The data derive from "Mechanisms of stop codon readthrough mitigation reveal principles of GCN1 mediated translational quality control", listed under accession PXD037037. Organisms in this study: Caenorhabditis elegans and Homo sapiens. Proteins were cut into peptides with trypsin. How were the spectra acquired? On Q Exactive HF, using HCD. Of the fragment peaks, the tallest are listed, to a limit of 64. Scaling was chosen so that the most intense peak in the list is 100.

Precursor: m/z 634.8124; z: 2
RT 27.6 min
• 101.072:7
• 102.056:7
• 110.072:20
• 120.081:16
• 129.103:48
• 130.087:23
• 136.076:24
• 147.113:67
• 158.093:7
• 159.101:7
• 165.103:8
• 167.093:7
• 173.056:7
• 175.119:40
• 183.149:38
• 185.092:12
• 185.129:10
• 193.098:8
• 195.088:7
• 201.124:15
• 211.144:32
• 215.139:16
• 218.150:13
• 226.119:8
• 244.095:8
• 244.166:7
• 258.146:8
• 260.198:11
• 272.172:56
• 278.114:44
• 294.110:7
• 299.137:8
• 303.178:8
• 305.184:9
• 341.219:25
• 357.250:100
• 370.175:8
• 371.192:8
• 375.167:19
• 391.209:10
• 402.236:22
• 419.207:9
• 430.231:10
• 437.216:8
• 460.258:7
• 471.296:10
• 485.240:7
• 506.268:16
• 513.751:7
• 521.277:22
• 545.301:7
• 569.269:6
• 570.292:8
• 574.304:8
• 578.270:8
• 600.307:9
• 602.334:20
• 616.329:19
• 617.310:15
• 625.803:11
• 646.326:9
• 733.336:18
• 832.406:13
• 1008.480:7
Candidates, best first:
1) ELGHVSDEPSAK (prob. 0.99)
Chemical formula: C53H85N15O21
Explained intensity: 31%
Backbone bonds with an ion: 9 of 11
Source protein: Large subunit GTPase 1 homolog (C53H9.2, O01826)
Location: 286-297
Neutral mass: 1267.610 Da
Residues the ladder does not order: S6-E8
Peak labels: [(102.056, "a1"), (110.072, "imm. H"), (129.103, "y1-H2O"), (130.087, "y1-NH3"), (147.113, "y1"), (201.124, "y2-NH3"), (215.139, "a2"), (218.150, "y2"), (305.184, "y3"), (402.236, "y4"), (419.207, "b4-H2O"), (437.216, "b4"), (485.240, "y9^2"), (513.751, "y10^2"), (570.292, "y11^2"), (625.803, "precursor-H2O^2"), (733.336, "y7"), (832.406, "y8"), (1008.480, "y10-H2O")]